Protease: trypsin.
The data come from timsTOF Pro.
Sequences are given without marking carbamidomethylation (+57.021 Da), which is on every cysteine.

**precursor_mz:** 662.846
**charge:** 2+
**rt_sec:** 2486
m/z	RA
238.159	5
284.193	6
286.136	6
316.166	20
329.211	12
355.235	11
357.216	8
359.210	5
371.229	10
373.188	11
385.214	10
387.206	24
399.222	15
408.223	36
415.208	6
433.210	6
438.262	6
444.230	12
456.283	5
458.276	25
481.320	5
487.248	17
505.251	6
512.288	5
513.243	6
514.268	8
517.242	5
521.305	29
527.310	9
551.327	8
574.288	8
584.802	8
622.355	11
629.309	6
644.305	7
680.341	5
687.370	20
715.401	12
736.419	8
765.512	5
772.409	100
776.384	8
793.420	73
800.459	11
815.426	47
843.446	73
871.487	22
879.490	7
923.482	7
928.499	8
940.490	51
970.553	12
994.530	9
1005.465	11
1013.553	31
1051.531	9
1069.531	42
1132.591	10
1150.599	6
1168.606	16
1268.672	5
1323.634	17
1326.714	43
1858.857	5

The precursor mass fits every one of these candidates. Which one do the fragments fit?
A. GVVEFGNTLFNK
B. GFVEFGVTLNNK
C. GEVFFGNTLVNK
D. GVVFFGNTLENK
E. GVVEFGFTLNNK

The answer is A.

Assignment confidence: secure
Fragment matches: 408.223: y3+, 521.305: y4+, 622.355: y5+, 793.420: y7+, 940.490: y8+, 1069.531: y9+, 1168.606: y10+, 584.802: y10++, 385.214: b4+, 776.384: y7-NH3+, 1051.531: y9-H2O+, 1150.599: y10-H2O+, 238.159: b3-H2O+, 514.268: b5-H2O+, 357.216: a4+, 433.210: internal VEFG